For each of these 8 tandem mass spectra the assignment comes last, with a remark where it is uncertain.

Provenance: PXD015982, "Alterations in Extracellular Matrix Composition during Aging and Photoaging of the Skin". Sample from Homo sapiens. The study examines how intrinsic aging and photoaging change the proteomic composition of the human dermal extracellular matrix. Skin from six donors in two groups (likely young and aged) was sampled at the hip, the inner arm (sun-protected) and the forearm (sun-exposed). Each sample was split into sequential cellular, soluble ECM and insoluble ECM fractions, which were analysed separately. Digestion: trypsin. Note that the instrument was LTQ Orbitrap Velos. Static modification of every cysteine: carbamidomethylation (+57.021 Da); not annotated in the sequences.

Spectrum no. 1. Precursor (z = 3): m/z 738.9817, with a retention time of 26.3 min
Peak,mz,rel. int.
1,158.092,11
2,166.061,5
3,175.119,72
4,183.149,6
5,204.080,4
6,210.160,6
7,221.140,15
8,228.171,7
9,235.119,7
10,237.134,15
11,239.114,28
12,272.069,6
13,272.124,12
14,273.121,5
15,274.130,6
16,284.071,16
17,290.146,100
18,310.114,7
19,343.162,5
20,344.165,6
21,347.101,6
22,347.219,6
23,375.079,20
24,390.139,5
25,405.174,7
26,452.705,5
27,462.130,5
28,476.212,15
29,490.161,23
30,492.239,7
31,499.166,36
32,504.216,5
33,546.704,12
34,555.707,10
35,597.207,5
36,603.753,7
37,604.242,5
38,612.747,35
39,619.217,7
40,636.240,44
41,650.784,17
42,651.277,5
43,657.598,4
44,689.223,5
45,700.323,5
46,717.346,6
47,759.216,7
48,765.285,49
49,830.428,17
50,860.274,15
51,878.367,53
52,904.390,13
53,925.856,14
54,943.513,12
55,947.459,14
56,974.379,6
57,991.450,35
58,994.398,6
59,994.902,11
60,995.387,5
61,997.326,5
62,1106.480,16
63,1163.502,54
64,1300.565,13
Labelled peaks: 158.092 is y1-NH3 | 175.119 is y1 | 210.160 is b2-H2O | 228.171 is b2 | 237.134 is internal-VH | 239.114 is internal-HT | 273.121 is y2-NH3 | 290.146 is y2 | 310.114 is y5-NH3^2+ | 347.101 is internal-CAD | 347.219 is b3-H2O | 405.174 is y3 | 462.130 is internal-CADD | 476.212 is y4 | 604.242 is b10-NH3^2+ | 612.747 is b10^2+ | 619.217 is y5-NH3 | 636.240 is y5 | 650.784 is y11^2+ | 765.285 is y6 | 878.367 is y7 | 925.856 is y15^2+ | 991.450 is y8 | 994.398 is y16^2+ | 994.902 is y16^2+ 13C | 1106.480 is y9 | 1163.502 is y10 | 1300.565 is y11
Assignment: KVHTECCHGDLLECADDR
Confidence in the match: very strong
Chemical formula: C87H139N29O33S3 | Specificity: one end was not made by the enzyme | Order taken from the database: K1-V2, T4-C7

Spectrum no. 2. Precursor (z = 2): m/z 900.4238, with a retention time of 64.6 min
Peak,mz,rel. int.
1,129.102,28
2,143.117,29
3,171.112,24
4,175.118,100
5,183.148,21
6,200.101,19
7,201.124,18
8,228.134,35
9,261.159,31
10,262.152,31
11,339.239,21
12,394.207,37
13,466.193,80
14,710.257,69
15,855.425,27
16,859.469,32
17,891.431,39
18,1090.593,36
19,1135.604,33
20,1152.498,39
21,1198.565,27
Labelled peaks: 143.117 is a2 | 171.112 is b2 | 175.118 is y1 | 201.124 is internal-SL | 228.134 is b3 | 262.152 is y2 | 466.193 is b5 | 710.257 is b7 | 891.431 is parent-H2O^2+ | 1090.593 is y9 | 1152.498 is b11
Assignment: GLGTDEDSLIEIICSR with a sodium ion in place of a proton (+21.982 Da); the site is not settled
Confidence in the match: weak

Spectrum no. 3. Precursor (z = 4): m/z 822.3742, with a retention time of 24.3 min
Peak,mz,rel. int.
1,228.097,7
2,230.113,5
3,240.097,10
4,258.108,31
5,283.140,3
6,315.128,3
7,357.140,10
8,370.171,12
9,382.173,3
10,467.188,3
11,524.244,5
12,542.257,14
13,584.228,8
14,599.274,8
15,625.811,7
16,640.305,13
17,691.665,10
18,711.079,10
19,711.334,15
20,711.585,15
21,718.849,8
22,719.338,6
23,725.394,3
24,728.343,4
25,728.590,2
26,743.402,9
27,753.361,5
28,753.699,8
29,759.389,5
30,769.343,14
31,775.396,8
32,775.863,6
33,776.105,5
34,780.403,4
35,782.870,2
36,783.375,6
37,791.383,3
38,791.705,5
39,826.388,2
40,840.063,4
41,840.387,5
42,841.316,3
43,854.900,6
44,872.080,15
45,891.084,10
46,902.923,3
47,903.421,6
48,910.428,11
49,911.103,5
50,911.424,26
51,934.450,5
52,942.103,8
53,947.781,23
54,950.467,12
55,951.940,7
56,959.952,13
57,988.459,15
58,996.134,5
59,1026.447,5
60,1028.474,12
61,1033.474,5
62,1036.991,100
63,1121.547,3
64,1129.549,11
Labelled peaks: 228.097 is internal-P(ox)GG | 240.097 is internal-P(ox)GS-H2O | 258.108 is internal-P(ox)GS | 315.128 is internal-QGE | 357.140 is internal-PGSD | 382.173 is internal-P(ox)GGPG | 542.257 is internal-PGSDGK | 625.811 is y13^2+ | 640.305 is y20^3+ | 691.665 is y22^3+ | 718.849 is y15^2+ | 753.361 is y24^3+ | 753.699 is y24^3+ 13C | 780.403 is y8 | 782.870 is y16^2+ | 791.705 is y25^3+ | 826.388 is y17^2+ | 854.900 is y18^2+ | 872.080 is y28^3+ | 891.084 is y29^3+ | 902.923 is y19-NH3^2+ | 903.421 is y19-NH3^2+ 13C | 911.424 is y19^2+ | 947.781 is y31^3+ | 950.467 is y10 | 959.952 is y20^2+ | 988.459 is y21^2+ | 1028.474 is y22-NH3^2+ | 1033.474 is y34^3+ | 1036.991 is y22^2+ | 1129.549 is y24^2+
Assignment: GMP(ox)GSP(ox)GGPGSDGKPGPP(ox)GSQGESGRP(ox)GPP(ox)GPSGPR
Confidence in the match: very weak
Other contenders: GMPGSP(ox)GGP(ox)GSDGKPGPP(ox)GSQGESGRP(ox)GPP(ox)GPSGPR, very weak
Too few site-determining ions to place the modification firmly.

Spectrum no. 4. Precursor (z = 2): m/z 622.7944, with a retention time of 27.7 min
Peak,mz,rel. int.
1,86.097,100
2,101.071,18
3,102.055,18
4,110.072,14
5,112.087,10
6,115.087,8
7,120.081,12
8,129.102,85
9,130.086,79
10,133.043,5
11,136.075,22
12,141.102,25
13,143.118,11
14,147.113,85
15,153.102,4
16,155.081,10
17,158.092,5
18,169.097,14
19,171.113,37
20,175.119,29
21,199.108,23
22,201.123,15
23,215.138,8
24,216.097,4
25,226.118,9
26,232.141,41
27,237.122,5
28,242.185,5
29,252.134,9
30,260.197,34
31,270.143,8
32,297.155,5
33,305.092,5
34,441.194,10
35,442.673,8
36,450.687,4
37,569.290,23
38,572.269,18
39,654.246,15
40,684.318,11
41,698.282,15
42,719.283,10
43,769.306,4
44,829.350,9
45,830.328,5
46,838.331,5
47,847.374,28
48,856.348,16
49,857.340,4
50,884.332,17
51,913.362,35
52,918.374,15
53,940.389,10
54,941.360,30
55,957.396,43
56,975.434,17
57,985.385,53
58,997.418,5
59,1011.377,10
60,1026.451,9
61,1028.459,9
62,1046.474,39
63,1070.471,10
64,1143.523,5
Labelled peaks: -
Assignment: no reliable match

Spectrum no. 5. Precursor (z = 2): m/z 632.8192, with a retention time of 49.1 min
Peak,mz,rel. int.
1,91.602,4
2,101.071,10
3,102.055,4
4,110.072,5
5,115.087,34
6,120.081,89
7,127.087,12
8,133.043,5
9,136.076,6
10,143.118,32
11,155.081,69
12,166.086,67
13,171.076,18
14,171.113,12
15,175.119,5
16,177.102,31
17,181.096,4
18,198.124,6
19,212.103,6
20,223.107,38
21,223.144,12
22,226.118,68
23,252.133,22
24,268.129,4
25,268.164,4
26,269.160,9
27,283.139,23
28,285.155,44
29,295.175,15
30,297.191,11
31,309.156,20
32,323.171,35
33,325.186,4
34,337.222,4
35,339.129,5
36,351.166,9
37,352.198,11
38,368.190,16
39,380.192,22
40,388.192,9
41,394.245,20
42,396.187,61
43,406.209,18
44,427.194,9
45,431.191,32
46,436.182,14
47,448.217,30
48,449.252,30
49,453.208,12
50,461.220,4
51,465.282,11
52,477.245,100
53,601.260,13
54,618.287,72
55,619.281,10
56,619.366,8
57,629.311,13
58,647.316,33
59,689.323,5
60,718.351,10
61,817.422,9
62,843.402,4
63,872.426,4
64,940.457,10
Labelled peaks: 101.071 is imm. Q | 102.055 is imm. E | 143.118 is a2 | 171.113 is b2 | 175.119 is y1 | 268.164 is b3 | 297.191 is a4 | 325.186 is b4 | 431.191 is y4-NH3 | 448.217 is y4 | 689.323 is y6 | 817.422 is b9 | 843.402 is y8 | 940.457 is y9
Assignment: GLPGPPGP(ox)QGESR
Confidence in the match: very weak
Other contenders: GLPGPP(ox)GPQGESR, very weak
Too few site-determining ions to place the modification firmly.

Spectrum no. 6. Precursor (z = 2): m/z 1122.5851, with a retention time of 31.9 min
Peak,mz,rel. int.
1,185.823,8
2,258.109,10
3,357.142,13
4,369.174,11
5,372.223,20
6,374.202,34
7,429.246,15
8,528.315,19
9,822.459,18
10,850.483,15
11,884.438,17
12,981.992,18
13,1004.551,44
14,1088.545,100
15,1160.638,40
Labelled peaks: 258.109 is internal-AGE | 372.223 is y4 | 429.246 is y5 | 528.315 is y6 | 850.483 is y10 | 1004.551 is y12 | 1160.638 is y14
Assignment: GAAGEPGKAGERGVPGPPGAVGPAGK picked at isotope +3
Confidence in the match: weak

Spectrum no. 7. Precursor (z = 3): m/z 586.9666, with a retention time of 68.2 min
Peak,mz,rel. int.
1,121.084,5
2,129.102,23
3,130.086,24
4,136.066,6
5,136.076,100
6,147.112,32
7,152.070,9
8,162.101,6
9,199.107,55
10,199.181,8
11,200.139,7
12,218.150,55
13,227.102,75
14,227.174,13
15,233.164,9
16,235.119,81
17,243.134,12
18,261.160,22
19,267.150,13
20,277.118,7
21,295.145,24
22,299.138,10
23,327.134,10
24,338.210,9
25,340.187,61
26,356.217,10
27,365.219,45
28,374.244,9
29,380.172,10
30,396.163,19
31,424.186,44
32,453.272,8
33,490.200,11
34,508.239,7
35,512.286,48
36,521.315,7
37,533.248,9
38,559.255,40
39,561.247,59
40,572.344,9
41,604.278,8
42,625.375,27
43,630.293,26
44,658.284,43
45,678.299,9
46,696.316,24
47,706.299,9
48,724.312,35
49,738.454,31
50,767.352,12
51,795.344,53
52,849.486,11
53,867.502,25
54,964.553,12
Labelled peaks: 129.102 is y1-H2O | 130.086 is y1-NH3 | 136.076 is imm. Y | 147.112 is y1 | 199.107 is internal-PE-CO | 199.181 is internal-LL-CO | 200.139 is y2-H2O | 218.150 is y2 | 227.102 is internal-PE | 227.174 is internal-LL | 233.164 is internal-LF-CO | 243.134 is internal-EL | 261.160 is internal-LF | 267.150 is internal-FF-CO | 277.118 is internal-P(ox)Y | 295.145 is internal-FF | 338.210 is internal-ELL-H2O | 340.187 is internal-PEL | 356.217 is internal-ELL | 365.219 is y3 | 374.244 is internal-LLF | 396.163 is b3-H2O | 424.186 is internal-P(ox)YF | 453.272 is internal-PELL | 512.286 is y4 | 521.315 is internal-LLFF | 533.248 is a4 | 561.247 is b4 | 625.375 is y5 | 658.284 is internal-P(ox)YFYA | 696.316 is a5 | 706.299 is b5-H2O | 724.312 is b5 | 738.454 is y6 | 767.352 is a6 | 795.344 is b6 | 849.486 is y7-H2O | 867.502 is y7 | 964.553 is y8
Assignment: HP(ox)YFYAPELLFFAK
Confidence in the match: weak
Other contenders: H(ox)PYFYAPELLFFAK, very weak
Too few site-determining ions to place the modification firmly.

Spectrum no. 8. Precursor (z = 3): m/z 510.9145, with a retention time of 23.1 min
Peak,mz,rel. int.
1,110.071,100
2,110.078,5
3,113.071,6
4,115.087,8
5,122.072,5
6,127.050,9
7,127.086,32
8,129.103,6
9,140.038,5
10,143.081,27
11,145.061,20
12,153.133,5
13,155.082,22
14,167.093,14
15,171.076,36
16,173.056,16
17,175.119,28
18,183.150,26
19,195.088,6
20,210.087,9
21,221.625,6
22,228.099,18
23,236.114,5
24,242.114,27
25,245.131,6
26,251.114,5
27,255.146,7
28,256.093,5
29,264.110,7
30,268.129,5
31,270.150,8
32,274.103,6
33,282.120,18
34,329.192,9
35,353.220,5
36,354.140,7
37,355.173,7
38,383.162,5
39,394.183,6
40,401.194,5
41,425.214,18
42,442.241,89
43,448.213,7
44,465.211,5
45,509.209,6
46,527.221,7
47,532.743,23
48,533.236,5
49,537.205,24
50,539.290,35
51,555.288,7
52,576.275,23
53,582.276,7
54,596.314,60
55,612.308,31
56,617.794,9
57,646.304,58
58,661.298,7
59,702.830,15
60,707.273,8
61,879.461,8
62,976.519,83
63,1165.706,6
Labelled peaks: 110.071 is imm. H | 127.086 is internal-GP-CO | 143.081 is internal-P(ox)G-CO | 145.061 is a2 | 155.082 is internal-GP | 167.093 is internal-GH-CO | 171.076 is internal-P(ox)G | 173.056 is b2 | 175.119 is y1 | 195.088 is internal-GH | 221.625 is y4^2+ | 251.114 is internal-HP(ox) | 255.146 is y2-NH3 | 256.093 is b3-H2O | 264.110 is internal-SGH-H2O | 268.129 is internal-P(ox)GP | 270.150 is y5^2+ | 274.103 is b3 | 282.120 is internal-SGH | 329.192 is y3 | 354.140 is b8-H2O^2+ | 425.214 is y4-NH3 | 442.241 is y4 | 537.205 is b6-H2O | 539.290 is y5 | 596.314 is y6 | 707.273 is b8-H2O | 976.519 is y10
Assignment: DGTSGHP(ox)GPIGPP(ox)GPR
Confidence in the match: moderate